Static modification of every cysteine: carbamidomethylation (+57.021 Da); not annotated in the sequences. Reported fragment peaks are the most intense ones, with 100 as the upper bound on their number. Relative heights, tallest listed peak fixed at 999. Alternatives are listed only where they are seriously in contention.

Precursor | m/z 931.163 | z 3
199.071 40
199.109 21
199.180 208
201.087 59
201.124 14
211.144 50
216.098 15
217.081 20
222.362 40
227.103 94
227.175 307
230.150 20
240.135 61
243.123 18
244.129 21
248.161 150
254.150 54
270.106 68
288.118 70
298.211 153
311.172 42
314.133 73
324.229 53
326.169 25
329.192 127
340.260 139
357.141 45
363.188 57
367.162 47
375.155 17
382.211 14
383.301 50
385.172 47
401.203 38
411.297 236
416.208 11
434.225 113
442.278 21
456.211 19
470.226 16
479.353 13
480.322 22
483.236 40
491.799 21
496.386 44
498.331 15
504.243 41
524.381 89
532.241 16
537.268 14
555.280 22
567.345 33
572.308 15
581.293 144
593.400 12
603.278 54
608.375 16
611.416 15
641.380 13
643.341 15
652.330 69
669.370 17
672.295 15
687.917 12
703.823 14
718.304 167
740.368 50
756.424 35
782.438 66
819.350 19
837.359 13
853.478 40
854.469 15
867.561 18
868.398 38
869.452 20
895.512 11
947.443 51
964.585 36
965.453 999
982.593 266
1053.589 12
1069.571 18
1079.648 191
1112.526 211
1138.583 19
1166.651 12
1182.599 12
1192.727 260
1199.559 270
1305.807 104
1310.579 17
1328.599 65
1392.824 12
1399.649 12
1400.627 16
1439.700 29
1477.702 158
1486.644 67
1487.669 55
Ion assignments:
m/z 248.161: y2 +TK
m/z 363.188: y3 +D
m/z 434.225: y4 +A
m/z 581.293: y5 +F
m/z 652.330: y6 +A
m/z 868.398: y8 +ES
m/z 965.453: y9 +P
m/z 483.236: y9(2+)
m/z 1112.526: y10 +F
m/z 1199.559: y11 +S
m/z 1328.599: y12 +E
m/z 1399.649: y13 +A
m/z 227.175: b2 +IL
m/z 340.260: b3 +L
m/z 411.297: b4 +A
m/z 524.381: b5 +L
m/z 611.416: b6 +S
m/z 867.561: b8 +QK
m/z 982.593: b9 +D
m/z 491.799: b9(2+)
m/z 1079.648: b10 +P
m/z 1192.727: b11 +I
m/z 1305.807: b12 +L
m/z 230.150: y2-18
m/z 947.443: y9-18
m/z 1310.579: y12-18
m/z 593.400: b6-18
m/z 964.585: b9-18
m/z 687.917: b13-18(2+)
m/z 199.180: a2
m/z 383.301: a4
m/z 496.386: a5
m/z 199.071: internal-ES-18
m/z 199.109: internal-PE-28
m/z 201.087: internal-AE
m/z 201.124: internal-LS
m/z 211.144: internal-PI
m/z 216.098: internal-SQ
m/z 217.081: internal-ES
m/z 227.103: internal-PE
m/z 244.129: internal-KD
m/z 270.106: internal-SAE-18
m/z 288.118: internal-SAE
m/z 298.211: internal-LLA
m/z 314.133: internal-PES
m/z 324.229: internal-PIL
m/z 326.169: internal-DPI
m/z 385.172: internal-PESA
m/z 401.203: internal-LSAE
m/z 532.241: internal-PESAF
m/z 603.278: internal-PESAFA
Peptide call: ILLALSQKDPILSAESFPESAFADTK, almost certain
Modified residues: none | Theoretical neutral mass: 2790.4691 Da | Explained intensity: 76% | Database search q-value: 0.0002 | Neutral mass: 2790.467 Da | Residues the ladder does not order: Q7-K8, E19-S20, T25-K26

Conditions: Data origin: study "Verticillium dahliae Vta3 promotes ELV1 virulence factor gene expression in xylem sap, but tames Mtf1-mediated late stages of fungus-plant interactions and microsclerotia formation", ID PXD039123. The sample originates from Verticillium dahliae JR2. The study examines how the transcription factor Vta3 of the tomato wilt fungus Verticillium dahliae controls virulence genes and the regulator Mtf1. For proteomics, GFP-Trap pull-downs from the wild type, a free-GFP strain and a Vta3-GFP strain tested whether Mtf1 co-purifies with Vta3. Mycelium grown 5 days in potato dextrose medium; protein extraction, GFP-Trap agarose pull-down, chloroform-methanol extraction, trypsin digest with RapiGest, StageTip cleanup; nanoLC-MS/MS on Q Exactive HF (HCD), MaxQuant/Perseus label-free analysis. Recorded for this sample: strain: JR2; material: mycelium; medium: potato dextrose medium; time: 5 days growth; extract: GFP-Trap pull-down eluate. Digest: trypsin. Spectra from Q Exactive HF. Peaks come from MaxQuant's processed lists, in which most multiply charged fragments are given as 1+.